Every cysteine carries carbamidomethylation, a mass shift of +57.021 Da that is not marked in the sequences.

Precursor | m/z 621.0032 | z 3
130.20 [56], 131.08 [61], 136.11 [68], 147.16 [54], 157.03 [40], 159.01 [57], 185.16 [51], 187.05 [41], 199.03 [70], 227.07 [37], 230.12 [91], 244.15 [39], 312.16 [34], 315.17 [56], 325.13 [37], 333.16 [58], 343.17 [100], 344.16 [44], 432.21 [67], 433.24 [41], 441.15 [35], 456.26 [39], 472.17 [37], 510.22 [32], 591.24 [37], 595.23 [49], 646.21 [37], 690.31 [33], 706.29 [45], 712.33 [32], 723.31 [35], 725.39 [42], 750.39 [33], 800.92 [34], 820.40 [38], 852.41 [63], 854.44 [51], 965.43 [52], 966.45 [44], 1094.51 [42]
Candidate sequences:
* SAAIIPTIELEQYVGEK (almost certain, 99%)
Modifications: none
Elemental formula: C84H137N19O28
Precursor error: -0.1 ppm
Explained intensity: 46%
Bond coverage: 12 of 16
Neutral mass: 1859.988 Da
Order taken from the database: S1-A2, P6-I8, G15-E16
Interpreted peaks: 343.17 b4, 230.12 b3, 136.11 Y immonium, 432.21 y4, 852.41 y7, 131.08 a2, 333.16 y3, 159.01 b2, 147.16 y1, 965.43 y8, 595.23 y5, 1094.51 y9, 456.26 b5, 325.13 b4-18, 723.31 y6

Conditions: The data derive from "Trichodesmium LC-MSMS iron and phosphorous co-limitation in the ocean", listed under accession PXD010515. The origin of the sample is Trichodesmium erythraeum IMS101. Sample details: strain: IMS101. Cleavage enzyme: trypsin. The mass spectrometer used for acquisition was Orbitrap Fusion. Fragment m/z values are accurate only to about 0.5.